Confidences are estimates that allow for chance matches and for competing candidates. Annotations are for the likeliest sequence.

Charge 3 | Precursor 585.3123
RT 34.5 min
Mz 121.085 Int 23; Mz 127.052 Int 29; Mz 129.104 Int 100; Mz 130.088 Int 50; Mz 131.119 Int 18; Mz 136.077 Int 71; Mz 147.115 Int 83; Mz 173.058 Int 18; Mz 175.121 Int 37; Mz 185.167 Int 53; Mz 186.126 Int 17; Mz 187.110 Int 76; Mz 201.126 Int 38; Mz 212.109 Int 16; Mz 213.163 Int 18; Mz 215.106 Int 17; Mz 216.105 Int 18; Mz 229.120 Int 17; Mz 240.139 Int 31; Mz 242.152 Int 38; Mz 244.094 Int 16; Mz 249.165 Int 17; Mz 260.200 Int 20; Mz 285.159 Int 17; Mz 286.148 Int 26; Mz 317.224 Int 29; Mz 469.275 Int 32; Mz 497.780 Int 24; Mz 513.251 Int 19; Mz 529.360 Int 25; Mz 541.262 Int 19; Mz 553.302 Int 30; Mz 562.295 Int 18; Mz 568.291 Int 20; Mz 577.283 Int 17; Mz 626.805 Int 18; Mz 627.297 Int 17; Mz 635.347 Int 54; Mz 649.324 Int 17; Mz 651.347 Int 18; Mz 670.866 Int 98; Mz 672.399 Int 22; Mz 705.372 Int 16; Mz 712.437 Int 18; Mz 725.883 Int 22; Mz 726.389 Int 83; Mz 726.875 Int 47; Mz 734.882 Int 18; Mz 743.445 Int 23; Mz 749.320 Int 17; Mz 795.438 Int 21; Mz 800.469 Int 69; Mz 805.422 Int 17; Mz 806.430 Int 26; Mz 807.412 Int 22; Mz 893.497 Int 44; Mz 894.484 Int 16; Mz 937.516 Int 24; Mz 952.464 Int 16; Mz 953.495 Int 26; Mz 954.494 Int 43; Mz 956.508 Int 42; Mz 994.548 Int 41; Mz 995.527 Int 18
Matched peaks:
m/z 147.115: y1 +K
m/z 260.200: y2 +L
m/z 317.224: y3 +G
m/z 672.399: y7
m/z 743.445: y8 +A
m/z 800.469: y9 +G
m/z 937.516: y10 +H
m/z 469.275: y10++
m/z 994.548: y11 +G
m/z 497.780: y11++
m/z 635.347: y13++ +FQ
m/z 670.866: y14++ +A
m/z 734.882: y15++ +Q
m/z 173.058: b2 +GD
m/z 286.148: b3 +L
m/z 627.297: b13++
m/z 129.104: y1-H2O
m/z 130.088: y1-NH3
m/z 553.302: y12-NH3++
m/z 726.389: y15-NH3++
m/z 242.152: int LAG
m/z 285.159: int GNL
Best hit: GDLQAFQGHGAGNLAGLK (very high)
Chemical formula: C76H120N24O24; Calculated mass: 1752.8907 Da; Mass error: +13.9 ppm; Explained intensity: 46%; Bonds covered: 13 of 17; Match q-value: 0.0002; Source protein: Amino acid transporter heavy chain SLC3A2 (SLC3A2, P08195); Protein positions: 228-245; Protein's organism: Homo sapiens; Order taken from the database: G1-D2, F6-Q7, G12-N13, L14-A15

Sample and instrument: This sample is of Homo sapiens origin. Sample details: strain: HK-2; material: cells; treatment: sodium oxalate. The enzyme used for digestion was trypsin. Spectra from Q Exactive, fragmentation method HCD.